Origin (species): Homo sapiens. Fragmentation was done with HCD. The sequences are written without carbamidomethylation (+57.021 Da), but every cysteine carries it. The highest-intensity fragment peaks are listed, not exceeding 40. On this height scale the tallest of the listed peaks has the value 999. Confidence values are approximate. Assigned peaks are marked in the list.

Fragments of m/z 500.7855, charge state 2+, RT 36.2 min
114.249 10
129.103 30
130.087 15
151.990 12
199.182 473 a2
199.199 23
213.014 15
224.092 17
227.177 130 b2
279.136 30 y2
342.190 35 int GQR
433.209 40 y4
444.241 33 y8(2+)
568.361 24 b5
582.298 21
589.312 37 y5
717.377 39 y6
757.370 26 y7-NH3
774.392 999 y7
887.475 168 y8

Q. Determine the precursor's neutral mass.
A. First m/z − 1.00728, then × 2: 999.556 Da.

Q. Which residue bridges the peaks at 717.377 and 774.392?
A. Taking the difference yields 57.015, in agreement with glycine (G), residue mass 57.021.

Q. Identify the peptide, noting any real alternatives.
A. LLGQRPGPY (99%)

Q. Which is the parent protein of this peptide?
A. Heterogeneous nuclear ribonucleoprotein H3 (HNRNPH3, P31942), residues 106 to 114.